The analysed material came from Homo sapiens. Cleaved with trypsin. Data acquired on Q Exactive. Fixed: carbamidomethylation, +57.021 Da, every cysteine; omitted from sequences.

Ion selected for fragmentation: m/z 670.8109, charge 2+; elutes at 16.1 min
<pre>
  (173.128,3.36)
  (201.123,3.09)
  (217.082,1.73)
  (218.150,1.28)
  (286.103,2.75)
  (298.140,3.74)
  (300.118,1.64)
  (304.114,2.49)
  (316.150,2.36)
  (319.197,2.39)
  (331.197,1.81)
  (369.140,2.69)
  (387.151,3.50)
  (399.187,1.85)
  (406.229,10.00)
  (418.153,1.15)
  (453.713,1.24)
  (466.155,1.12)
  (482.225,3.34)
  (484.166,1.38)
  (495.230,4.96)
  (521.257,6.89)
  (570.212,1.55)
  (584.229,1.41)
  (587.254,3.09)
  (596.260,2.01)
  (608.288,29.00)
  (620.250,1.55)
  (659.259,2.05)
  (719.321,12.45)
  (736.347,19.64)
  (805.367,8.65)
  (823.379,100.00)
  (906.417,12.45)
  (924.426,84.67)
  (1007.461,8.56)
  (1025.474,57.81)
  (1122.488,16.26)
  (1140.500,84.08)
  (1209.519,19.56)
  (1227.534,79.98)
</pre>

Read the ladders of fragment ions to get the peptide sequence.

The neutral mass of the precursor (m/z 670.8109, 2+) is 1339.607 Da.

Reading from the C-terminal end, the y series starts at water plus a proton (19.018):
y2 218.150: +199.132 = a gap, perhaps A + K
y3 319.197: +101.047 = T
y4 406.229: +87.032 = S
y5 521.257: +115.028 = perhaps D
y6 608.288: +87.031 = S
y7 736.347: +128.059 = Q
y8 823.379: +87.032 = S
y9 924.426: +101.047 = T
y10 1025.474: +101.048 = T
y11 1140.500: +115.026 = D
y12 1227.534: +87.034 = S
Final y -> MH+: 113.08 = L/I

b ions, from the N-terminus, starting at a proton (1.007):
b2 201.123: +200.116 = a gap, perhaps L/I + S, or T + V
b3 316.150: +115.027 = D

Putting the steps together: LSDTTSQS(115.028 Da)ST(199.132 Da). This is not a full sequence. L = Leu or Ile.

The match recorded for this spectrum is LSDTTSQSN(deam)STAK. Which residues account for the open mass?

115.028: N(deam), 115.027 by calculation
199.132: AK, 199.132 by calculation
Peptide mass: 1339.610 Da (calculated).

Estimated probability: 0.99
Fragment assignments:
823.379: y8
924.426: y9
1140.500: y11
1227.534: y12
1025.474: y10
608.288: y6
736.347: y7
1209.519: y12-18
1122.488: y11-18
719.321: y7-17
906.417: y9-18
406.229: y4
805.367: y8-18
1007.461: y10-18
521.257: y5
298.140: b3-18
173.128: a2
201.123: b2
286.103: int(SDT-18)
304.114: int(SDT)
319.197: y3
316.150: b3
399.187: b4-18
217.082: int(DT)
218.150: y2
453.713: y9-18^2+
418.153: int(SQSN(deam))